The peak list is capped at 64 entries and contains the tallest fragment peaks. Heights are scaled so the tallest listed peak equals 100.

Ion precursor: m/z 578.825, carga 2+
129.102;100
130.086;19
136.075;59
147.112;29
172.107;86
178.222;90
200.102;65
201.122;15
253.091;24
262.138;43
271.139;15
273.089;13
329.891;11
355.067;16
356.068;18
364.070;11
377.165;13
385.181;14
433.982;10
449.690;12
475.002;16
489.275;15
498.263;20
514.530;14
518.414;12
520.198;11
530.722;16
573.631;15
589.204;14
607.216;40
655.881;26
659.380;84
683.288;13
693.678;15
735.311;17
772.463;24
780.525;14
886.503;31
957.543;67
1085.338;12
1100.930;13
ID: (cam)-AAANLGINLSR
How sure: 65%
Alternatives: none in contention
Observed mass: 1155.635 Da
Ion assignments:
* 172.107 = a2
* 200.102 = b2
* 271.139 = b3
* 385.181 = b4
* 489.275 = y4
* 498.263 = b5
* 659.380 = y6
* 772.463 = y7
* 886.503 = y8
* 957.543 = y9

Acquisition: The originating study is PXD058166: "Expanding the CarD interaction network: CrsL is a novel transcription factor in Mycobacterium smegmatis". Source species: Mycolicibacterium smegmatis. Recorded for this sample: material: cells; genotype: CarD-FLAG; treatment: anhydrotetracycline induction; dose: 1 ng/mL anhydrotetracycline; time: exponential phase (6 h); medium: Middlebrook 7H9 with 0.2% glycerol and 0.05% Tween 80; extract: anti-FLAG immunoprecipitation eluate. Proteins were cut into peptides with trypsin. Fragmentation by HCD; spectra measured on Orbitrap Fusion Lumos.